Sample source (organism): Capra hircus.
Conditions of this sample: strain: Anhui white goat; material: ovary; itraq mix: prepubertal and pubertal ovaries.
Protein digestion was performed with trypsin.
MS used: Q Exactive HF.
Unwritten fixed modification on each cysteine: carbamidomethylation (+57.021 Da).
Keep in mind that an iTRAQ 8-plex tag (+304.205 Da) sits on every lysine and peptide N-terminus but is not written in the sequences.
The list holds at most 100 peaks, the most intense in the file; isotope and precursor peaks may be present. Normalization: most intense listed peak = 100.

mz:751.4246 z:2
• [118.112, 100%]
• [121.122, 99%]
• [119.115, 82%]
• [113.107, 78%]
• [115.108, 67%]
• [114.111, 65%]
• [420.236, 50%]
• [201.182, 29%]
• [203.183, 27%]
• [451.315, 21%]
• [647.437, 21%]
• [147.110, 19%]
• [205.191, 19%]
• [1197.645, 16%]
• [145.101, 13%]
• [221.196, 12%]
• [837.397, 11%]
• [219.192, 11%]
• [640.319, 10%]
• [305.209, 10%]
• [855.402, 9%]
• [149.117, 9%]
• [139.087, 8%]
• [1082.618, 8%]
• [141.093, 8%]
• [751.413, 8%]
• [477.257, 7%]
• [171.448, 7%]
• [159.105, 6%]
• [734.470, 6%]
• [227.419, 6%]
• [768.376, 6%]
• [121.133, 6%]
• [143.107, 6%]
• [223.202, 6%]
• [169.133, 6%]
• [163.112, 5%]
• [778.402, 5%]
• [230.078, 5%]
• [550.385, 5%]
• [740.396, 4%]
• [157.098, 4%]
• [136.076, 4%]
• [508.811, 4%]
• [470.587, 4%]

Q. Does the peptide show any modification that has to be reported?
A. Yes, the peptide carries deamidation on N1.

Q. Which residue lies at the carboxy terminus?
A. That is lysine (K).

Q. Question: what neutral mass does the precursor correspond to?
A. Neutral mass = 2 × (m/z − 1.00728) = 1500.835 Da.

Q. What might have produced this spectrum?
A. N[Deamidated]GYQSPVK
Estimated confidence: almost certain, 99%
Next best: none

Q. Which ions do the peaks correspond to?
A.
| m/z | ion |
|---|---|
| 118.112 | tag reporter |
| 121.122 | tag reporter |
| 119.115 | tag reporter |
| 113.107 | tag reporter |
| 115.108 | tag reporter |
| 114.111 | tag reporter |
| 420.236 | b1 |
| 451.315 | y1 |
| 647.437 | y3 |
| 837.397 | b5-H2O |
| 640.319 | b3 |
| 305.209 | tag ion |
| 855.402 | b5 |
| 1082.618 | y7 |
| 477.257 | b2 |
| 734.470 | y4 |
| 768.376 | b4 |
| 550.385 | y2 |
| 136.076 | imm Y |

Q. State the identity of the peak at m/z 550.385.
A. The signal at m/z 550.385 is annotated y2: the last 2 residues (VK), charge 1+.

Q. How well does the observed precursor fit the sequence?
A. The calculated m/z comes out at 751.4272, for an error of -3.4 ppm.